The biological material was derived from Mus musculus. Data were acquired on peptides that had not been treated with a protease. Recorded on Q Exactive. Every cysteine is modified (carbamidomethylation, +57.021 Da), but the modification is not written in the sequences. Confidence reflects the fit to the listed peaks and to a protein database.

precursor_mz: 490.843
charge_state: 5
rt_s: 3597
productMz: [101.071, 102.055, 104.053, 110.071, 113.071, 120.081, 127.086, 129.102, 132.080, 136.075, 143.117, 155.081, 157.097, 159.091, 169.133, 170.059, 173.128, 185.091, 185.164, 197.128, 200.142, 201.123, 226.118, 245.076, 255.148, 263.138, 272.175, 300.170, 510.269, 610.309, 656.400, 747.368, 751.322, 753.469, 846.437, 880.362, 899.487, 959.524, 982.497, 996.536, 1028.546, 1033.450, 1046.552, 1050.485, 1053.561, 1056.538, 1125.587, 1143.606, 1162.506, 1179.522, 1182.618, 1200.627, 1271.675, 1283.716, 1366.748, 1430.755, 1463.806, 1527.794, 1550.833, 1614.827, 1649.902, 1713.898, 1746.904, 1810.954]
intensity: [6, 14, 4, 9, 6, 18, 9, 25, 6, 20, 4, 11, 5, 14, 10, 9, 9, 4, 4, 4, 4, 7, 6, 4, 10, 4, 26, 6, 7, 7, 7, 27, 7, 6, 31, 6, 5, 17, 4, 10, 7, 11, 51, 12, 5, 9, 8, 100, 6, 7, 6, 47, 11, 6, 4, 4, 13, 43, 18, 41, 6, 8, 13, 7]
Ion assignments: imm Q 101.071 | imm E 102.055 | imm H 110.071 | imm F 120.081 | internal-GP-CO 127.086 | imm Y 136.075 | internal-GP 155.081 | internal-PS-CO 157.097 | imm W 159.091 | internal-IS-CO 173.128 | internal-PS 185.091 | internal-IS 201.123 | internal-AGP 226.118 | internal-DE 245.076 | a_2+ 272.175 | b_2+ 300.170 | y_4+ 610.309 | y_5+ 747.368 | y_6+ 846.437 | y_7+ 959.524 | y_8-H2O+ 1028.546 | b_8-NH3+ 1033.450 | y_8+ 1046.552 | b_8+ 1050.485 | y_9-H2O+ 1125.587 | y_9+ 1143.606 | b_9-NH3+ 1162.506 | b_9+ 1179.522 | y_10-H2O+ 1182.618 | y_10+ 1200.627 | y_11+ 1271.675
Peptide matches:
1. WISKQEYDEAGPSIVHRKCF (very high)
Modified residues: only the fixed ones | Molecular formula: C110H164N30O32S | Calculated mass: 2449.1849 Da | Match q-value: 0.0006 | Observed mass: 2449.179 Da | Stretches of unproven order: W1-I2, S3-D8, R17-F20